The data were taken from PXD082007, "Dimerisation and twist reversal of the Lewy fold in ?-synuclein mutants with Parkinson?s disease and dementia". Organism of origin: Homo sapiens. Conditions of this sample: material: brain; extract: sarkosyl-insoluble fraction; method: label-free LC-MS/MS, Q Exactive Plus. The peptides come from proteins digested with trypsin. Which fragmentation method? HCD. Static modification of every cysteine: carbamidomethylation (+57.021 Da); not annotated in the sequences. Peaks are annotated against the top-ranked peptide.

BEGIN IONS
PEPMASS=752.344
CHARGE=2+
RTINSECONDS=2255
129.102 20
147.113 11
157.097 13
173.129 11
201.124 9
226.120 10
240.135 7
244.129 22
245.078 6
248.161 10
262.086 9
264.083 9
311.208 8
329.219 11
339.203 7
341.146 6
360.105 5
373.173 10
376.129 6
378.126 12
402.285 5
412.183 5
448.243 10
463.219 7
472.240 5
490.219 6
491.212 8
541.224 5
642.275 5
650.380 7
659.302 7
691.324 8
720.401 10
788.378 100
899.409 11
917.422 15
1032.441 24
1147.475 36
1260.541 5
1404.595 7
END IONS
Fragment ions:
- 147.11: y1
- 248.16: y2
- 448.24: y4
- 691.32: y7
- 788.38: y8
- 917.42: y9
- 1032.44: y10
- 1147.48: y11
- 1404.60: y14
- 157.10: b2
- 244.13: b3
- 472.24: b5
- 899.41: y9-H2O
- 226.12: b3-H2O
- 339.20: b4-H2O
- 129.10: a2
- 173.13: int. SL-CO
- 201.12: int. SL
- 245.08: int. DE
- 341.15: int. EPGG
- 360.11: int. DDE
- 373.17: int. GSLD
- 412.18: int. PGGEA
- 541.22: int. PGGEAE
Leading candidate: VGSLDDEPGGEAETK
Confidence in the match: 99%
Mods: none
Formula: C61H98N16O28
Calculated mass: 1502.6736 Da
Intensity explained: 75%
Bonds covered: 11 of 14
Protein match: Elongation factor Ts, mitochondrial (TSFM, P43897)
Protein positions: 268-282
Termini: one end was not made by the enzyme